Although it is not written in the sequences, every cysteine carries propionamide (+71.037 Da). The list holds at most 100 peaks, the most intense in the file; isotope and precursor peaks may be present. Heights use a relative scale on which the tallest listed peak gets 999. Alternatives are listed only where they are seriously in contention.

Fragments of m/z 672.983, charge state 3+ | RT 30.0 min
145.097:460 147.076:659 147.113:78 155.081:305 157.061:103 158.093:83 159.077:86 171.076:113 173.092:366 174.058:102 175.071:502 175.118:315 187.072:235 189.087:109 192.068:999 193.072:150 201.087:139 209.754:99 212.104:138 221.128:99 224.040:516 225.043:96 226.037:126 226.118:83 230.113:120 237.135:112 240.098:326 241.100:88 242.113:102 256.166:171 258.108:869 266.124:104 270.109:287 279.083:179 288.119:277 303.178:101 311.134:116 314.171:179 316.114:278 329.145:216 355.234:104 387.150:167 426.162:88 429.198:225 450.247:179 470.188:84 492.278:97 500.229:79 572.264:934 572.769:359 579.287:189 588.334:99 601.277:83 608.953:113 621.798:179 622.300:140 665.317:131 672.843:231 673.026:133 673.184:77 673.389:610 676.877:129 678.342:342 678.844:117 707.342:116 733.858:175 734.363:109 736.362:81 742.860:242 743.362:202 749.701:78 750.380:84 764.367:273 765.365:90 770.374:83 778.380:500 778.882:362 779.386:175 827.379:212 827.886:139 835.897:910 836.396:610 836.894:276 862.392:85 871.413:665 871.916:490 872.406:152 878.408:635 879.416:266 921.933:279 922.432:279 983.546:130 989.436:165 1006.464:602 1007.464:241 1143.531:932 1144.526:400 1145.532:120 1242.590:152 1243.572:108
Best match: SSTADAELVHQNGQEFQR
Match confidence: 0.99
Elemental formula: C83H129N27O32 | Share of listed intensity explained: 74% | Backbone bonds with an ion: 16 of 17 | Protein match: E3 ubiquitin-protein ligase Praja-2 (Pja2, Q80U04) | Protein positions: 240-257 | Organism: Mus musculus | Residues the ladder does not order: none
Ions assigned: y1 (175.118) | y2 (303.178) | y3 (450.247) | y4 (579.287) | y5 (707.342) | y6 (764.367) | y7 (878.408) | y8 (1006.464) | y9 (1143.531) | y9(2+) (572.264) | y10 (1242.590) | y10(2+) (621.798) | y11(2+) (678.342) | y12(2+) (742.860) | y13(2+) (778.380) | y14(2+) (835.897) | y15(2+) (871.413) | y16(2+) (921.933) | b2 (175.071) | y1-NH3 (158.093) | y8-NH3 (989.436) | y12-H2O(2+) (733.858) | y14-NH3(2+) (827.379) | b2-H2O (157.061) | b3-H2O (258.108) | b4-H2O (329.145) | a2 (147.076) | int TA-CO (145.097) | int TA-H2O (155.081) | int AD-CO (159.077) | int ST-H2O (171.076) | int TA (173.092) | int AD (187.072) | int ST (189.087) | int AE (201.087) | int VH (237.135) | int HQ (266.124) | int TAD-H2O (270.109) | int TAD (288.119) | int AEL (314.171) | int DAE (316.114) | int ADAE (387.150) | int DAEL (429.198) | y9(2+) iso1 (572.769) | y10(2+) iso1 (622.300) | y11(2+) iso1 (678.844) | y12-H2O(2+) iso1 (734.363) | y12(2+) iso1 (743.362) | y6 iso1 (765.365) | y13(2+) iso1 (778.882) | y13(2+) iso2 (779.386) | y14-NH3(2+) iso1 (827.886) | y14(2+) iso1 (836.396) | y14(2+) iso2 (836.894) | y15(2+) iso1 (871.916) | y7 iso1 (879.416) | y16(2+) iso1 (922.432) | y8 iso1 (1007.464) | y9 iso1 (1144.526) | y9 iso2 (1145.532)

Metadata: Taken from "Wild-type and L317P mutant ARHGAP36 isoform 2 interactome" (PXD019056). The sample was obtained from Mus musculus. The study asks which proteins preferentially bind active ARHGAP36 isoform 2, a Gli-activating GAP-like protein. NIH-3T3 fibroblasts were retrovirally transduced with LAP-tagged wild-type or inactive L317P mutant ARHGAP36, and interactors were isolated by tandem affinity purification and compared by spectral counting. Conditions of this sample: strain: NIH-3T3; material: fibroblast cells; treatment: retroviral transduction of ARHGAP36-LAP; time: 24 hours after transduction; medium: DMEM with 10% calf serum; extract: LAP tandem affinity purification (anti-GFP and S-protein beads), on-bead digest. Digestion of the proteins employed trypsin.